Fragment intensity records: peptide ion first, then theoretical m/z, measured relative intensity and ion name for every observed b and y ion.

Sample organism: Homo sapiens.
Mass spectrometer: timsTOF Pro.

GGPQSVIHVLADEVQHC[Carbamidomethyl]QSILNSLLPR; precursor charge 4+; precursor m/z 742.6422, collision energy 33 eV
BEGIN PEAKS
272.172   328 = y2
340.162   70 = b4
350.211   349 = y6^2
385.256   77 = y3
388.706   196 = b8^2
406.753   510 = y7^2
427.194   356 = b5
438.240   77 = b9^2
498.340   454 = y4
526.262   461 = b6
585.372   531 = y5
639.346   168 = b7
652.336   210 = b13^2
699.415   999 = y6
701.870   189 = b14^2
719.385   384 = y12^2
776.405   245 = b8
812.499   419 = y7
834.429   147 = b16^2
875.473   307 = b9
897.470   70 = y15^2
925.583   189 = y8
954.983   182 = y16^2
978.473   77 = b18^2
990.502   245 = y17^2
1012.615   70 = y9
1021.989   803 = b19^2
1047.044   426 = y18^2
1078.531   70 = b20^2
1096.578   70 = y19^2
1135.073   189 = b21^2
1165.108   84 = y20^2
1235.611   238 = b23^2
1303.664   433 = b13
1314.700   70 = y23^2
END PEAKS

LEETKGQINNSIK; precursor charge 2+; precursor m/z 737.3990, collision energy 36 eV
BEGIN PEAKS
243.134   177 = b2
260.197   354 = y2
372.177   564 = b3
461.272   467 = y4
473.224   338 = b4
575.315   370 = y5
601.319   516 = b5
658.341   483 = b6
688.399   790 = y6
786.399   322 = b7
816.457   177 = y7
873.479   967 = y8
899.483   677 = b8
1001.574   999 = y9
1013.526   161 = b9
1102.621   193 = y10
1214.601   419 = b11
END PEAKS

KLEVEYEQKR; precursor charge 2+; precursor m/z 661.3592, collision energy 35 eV
BEGIN PEAKS
431.272   478 = y3
723.378   957 = y5
762.403   338 = b6
852.421   760 = y6
951.489   633 = y7
1080.532   999 = y8
1147.599   436 = b9
1193.616   141 = y9
END PEAKS

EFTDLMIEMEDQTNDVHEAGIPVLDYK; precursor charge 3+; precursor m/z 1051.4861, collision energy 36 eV
BEGIN PEAKS
277.118   333 = b2
310.176   297 = y2
378.166   188 = b3
425.203   254 = y3
493.193   260 = b4
606.277   593 = b5
621.330   151 = y11^2
670.864   236 = y12^2
728.378   497 = y13^2
734.408   236 = y6
737.317   291 = b6
785.399   170 = y14^2
835.923   321 = y15^2
850.401   176 = b7
899.952   436 = y16^2
904.514   73 = y8
957.466   406 = y17^2
975.551   357 = y9
979.444   61 = b8
1021.987   400 = y18^2
1087.507   67 = y19^2
1110.485   61 = b9
1152.028   999 = y20^2
1153.483   151 = b20^2
1208.570   339 = y21^2
1210.025   67 = b21^2
1239.527   260 = b10
1241.652   309 = y11
1274.091   61 = y22^2
1330.633   73 = y23^2
1340.721   67 = y12
1354.554   182 = b11
1388.146   182 = y24^2
END PEAKS

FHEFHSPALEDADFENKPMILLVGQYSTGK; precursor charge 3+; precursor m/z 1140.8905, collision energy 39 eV
BEGIN PEAKS
285.135   999 = b2
414.177   505 = b3
555.277   287 = y5
561.246   310 = b4
655.794   241 = b11^2
683.336   126 = y6
698.305   379 = b5
740.357   230 = y7
785.337   448 = b6
839.426   264 = y8
886.881   425 = b15^2
953.426   126 = b8
963.014   230 = y17^2
1007.950   781 = b17^2
1178.678   241 = y11
1318.667   448 = y24^2
1341.157   574 = b23^2
1406.771   310 = y13
1568.768   517 = y28^2
END PEAKS

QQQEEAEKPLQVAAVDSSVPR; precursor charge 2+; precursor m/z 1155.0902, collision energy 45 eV
BEGIN PEAKS
458.272   403 = y4
514.226   725 = b4
545.304   967 = y5
660.331   387 = y6
714.305   210 = b6
830.437   758 = y8
843.348   548 = b7
901.474   999 = y9
1338.738   338 = y13
END PEAKS

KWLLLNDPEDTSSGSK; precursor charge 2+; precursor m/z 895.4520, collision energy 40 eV
BEGIN PEAKS
315.182   213 = b2
378.198   495 = y4
428.266   388 = b3
465.230   999 = y5
541.350   543 = b4
566.278   369 = y6
654.434   320 = b5
768.477   194 = b6
883.504   340 = b7
907.400   107 = y9
1022.427   262 = y10
1136.470   485 = y11
1224.626   271 = b10
1249.554   504 = y12
1325.674   630 = b11
1362.638   107 = y13
1475.722   330 = y14
1556.759   223 = b14
END PEAKS

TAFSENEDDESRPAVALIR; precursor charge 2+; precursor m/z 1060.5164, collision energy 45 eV
BEGIN PEAKS
320.160   749 = b3
401.287   500 = y3
739.482   708 = y7
1138.417   999 = b10
1225.449   853 = b11
1226.685   208 = y11
END PEAKS

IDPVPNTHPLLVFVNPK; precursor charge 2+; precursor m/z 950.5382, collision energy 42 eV
BEGIN PEAKS
229.118   776 = b2
244.166   259 = y2
326.171   999 = b3
358.208   681 = y3
425.239   259 = b4
457.277   400 = y4
604.345   787 = y5
703.414   599 = y6
737.383   282 = b7
816.498   317 = y7
874.442   153 = b8
1026.635   576 = y9
1084.579   458 = b10
1163.693   353 = y10
1475.837   118 = y13
END PEAKS

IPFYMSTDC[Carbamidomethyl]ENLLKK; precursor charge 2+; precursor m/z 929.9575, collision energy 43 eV
BEGIN PEAKS
211.144   999 = b2
275.208   911 = y2
358.213   658 = b3
388.292   480 = y3
501.376   316 = y4
521.276   961 = b4
615.419   569 = y5
652.316   898 = b5
739.348   847 = b6
840.396   266 = b7
904.492   480 = y7
955.423   632 = b8
1019.519   493 = y8
1120.567   594 = y9
1207.599   455 = y10
1338.639   316 = y11
1471.623   139 = b12
END PEAKS

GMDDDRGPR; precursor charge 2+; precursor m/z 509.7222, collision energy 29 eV
BEGIN PEAKS
272.172   961 = y2
329.193   999 = y3
600.321   848 = y5
690.251   735 = b6
747.273   848 = b7
830.375   716 = y7
844.325   434 = b8
END PEAKS

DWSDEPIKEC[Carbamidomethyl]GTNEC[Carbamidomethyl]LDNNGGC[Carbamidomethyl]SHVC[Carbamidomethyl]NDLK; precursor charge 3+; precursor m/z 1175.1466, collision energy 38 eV
BEGIN PEAKS
260.197   588 = y2
649.297   342 = y5
680.790   329 = y12^2
737.812   999 = y13^2
843.352   452 = b7
885.425   725 = y7
1189.509   807 = y10
END PEAKS

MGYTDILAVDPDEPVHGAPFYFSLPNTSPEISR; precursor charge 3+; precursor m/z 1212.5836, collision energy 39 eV
BEGIN PEAKS
453.180   476 = b4
500.757   999 = y9^2
568.207   678 = b5
601.330   285 = y5
681.291   595 = b6
789.410   143 = y7
794.375   571 = b7
865.412   250 = b8
877.941   274 = y15^2
964.481   131 = b9
1000.506   535 = y9
1079.508   250 = b10
1113.590   595 = y10
1145.030   119 = b21^2
1200.622   511 = y11
1218.564   571 = b22^2
1230.595   119 = y22^2
1262.080   143 = b23^2
1279.122   464 = y23^2
1336.635   285 = y24^2
1386.169   369 = y25^2
1420.630   143 = b13
1421.688   119 = y26^2
END PEAKS